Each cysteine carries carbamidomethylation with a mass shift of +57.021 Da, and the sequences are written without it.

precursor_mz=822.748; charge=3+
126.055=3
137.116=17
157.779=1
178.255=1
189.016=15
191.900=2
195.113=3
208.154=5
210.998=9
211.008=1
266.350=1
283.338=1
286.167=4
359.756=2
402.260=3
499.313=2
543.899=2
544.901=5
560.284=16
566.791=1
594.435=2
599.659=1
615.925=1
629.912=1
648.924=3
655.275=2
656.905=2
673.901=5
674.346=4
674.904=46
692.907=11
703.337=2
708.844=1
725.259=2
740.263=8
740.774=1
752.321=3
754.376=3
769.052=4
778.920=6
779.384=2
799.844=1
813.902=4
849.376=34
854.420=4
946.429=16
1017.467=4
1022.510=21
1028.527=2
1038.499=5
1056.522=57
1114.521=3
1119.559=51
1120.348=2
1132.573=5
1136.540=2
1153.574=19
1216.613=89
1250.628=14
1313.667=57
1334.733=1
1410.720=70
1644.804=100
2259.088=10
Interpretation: AK[+8.0142]PPPGGGEQEPPPPPAPQDVEMK[+8.0142]
Estimated confidence: very likely, 90%
Chemical formula: C96[13C]12H168N24[15N]4O35S
Calculated mass: 2465.2232 Da
Matched intensity: 58%
Backbone bonds with an ion: 10 of 23
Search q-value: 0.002
Annotated peaks:
mz,ion
286.167,y2
854.420,y7
1022.510,y9
1119.559,y10
560.284,y10²⁺
1216.613,y11
1313.667,y12
1410.720,y13
2259.088,y22
208.154,b2
402.260,b4
499.313,b5
1056.522,b11
1153.574,b12
1250.628,b13
674.346,b14²⁺
137.116,y1-H2O
1136.540,b12-NH3
1028.527,a11
195.113,internal-PP

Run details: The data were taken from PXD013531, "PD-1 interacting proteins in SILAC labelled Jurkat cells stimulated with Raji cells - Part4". The origin of the sample is Homo sapiens. The sample: strain: Jurkat T cells with heavy-labelled Raji B cells; material: PD-1-OST affinity-purified complexes from cell lysate; extract: Strep-Tactin affinity purification. Protease for the digest: trypsin. Instrument of acquisition: Orbitrap Fusion Lumos. Note that fragments of known charge are reported as if singly charged.